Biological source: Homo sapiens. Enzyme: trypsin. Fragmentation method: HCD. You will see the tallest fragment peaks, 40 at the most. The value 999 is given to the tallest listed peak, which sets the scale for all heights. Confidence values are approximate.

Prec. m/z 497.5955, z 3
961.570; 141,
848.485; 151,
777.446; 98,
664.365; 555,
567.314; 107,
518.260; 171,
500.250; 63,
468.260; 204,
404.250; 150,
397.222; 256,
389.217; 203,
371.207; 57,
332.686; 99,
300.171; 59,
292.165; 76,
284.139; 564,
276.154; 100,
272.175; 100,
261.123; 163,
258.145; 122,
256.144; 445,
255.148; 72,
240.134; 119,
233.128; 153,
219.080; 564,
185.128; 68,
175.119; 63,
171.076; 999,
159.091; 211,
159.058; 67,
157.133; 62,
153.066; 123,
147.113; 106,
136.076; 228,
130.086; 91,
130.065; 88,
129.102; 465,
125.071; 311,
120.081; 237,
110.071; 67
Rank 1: DMPWLALPYKEK (confidence 99%)
Modified residues: none | Molecular formula: C71H107N15O18S | Theoretical neutral mass: 1489.7639 Da | Bonds covered: 8 of 11 | Protein's organism: Homo sapiens
Fragment assignments: y1-H2O 129.102 | y1-NH3 130.086 | Y immonium 136.076 | y1 147.113 | W immonium 159.091 | a2 219.080 | y2-H2O 258.145 | y2 276.154 | y5++ 332.686 | WLA internal 371.207 | PYK internal 389.217 | PWL internal 397.222 | y3 404.250 | PWLA internal 468.260 | PYKE internal 518.260 | y4 567.314 | y5 664.365 | y6 777.446 | y7 848.485 | y8 961.570